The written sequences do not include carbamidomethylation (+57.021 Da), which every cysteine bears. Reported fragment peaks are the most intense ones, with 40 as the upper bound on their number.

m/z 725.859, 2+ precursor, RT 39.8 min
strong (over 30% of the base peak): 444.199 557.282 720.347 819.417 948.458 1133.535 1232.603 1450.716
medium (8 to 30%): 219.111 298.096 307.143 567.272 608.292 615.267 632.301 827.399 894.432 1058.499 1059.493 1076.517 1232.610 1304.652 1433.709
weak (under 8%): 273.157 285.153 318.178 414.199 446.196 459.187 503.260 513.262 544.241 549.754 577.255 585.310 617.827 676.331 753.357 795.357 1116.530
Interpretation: FAVGQEVYIHCK
Reliability: confident
Modifications: only the fixed ones
Chemical formula: C66H99N17O18S
Calculated monoisotopic mass: 1449.7075 Da
Matched intensity: 73%
Bond coverage: 9 of 11
Precursor neutral mass: 1449.703 Da
Interpreted peaks: 219.111 (b2) | 285.153 (int VGQ) | 298.096 (int HC) | 307.143 (y2) | 318.178 (b3) | 414.199 (int VGQE) | 444.199 (y3) | 503.260 (b5) | 557.282 (y4) | 567.272 (y9++) | 608.292 (y10-NH3++) | 632.301 (b6) | 720.347 (y5) | 819.417 (y6) | 894.432 (b8) | 948.458 (y7) | 1058.499 (y8-H2O) | 1059.493 (y8-NH3) | 1076.517 (y8) | 1133.535 (y9) | 1232.610 (y10) | 1450.716 (precursor)

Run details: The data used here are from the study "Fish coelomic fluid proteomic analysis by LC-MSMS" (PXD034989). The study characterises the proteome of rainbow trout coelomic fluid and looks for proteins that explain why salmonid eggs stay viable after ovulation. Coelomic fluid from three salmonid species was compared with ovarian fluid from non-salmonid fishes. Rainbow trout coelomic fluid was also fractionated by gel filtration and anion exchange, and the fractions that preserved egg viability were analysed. Cleaved with trypsin. MS/MS acquired on timsTOF Pro.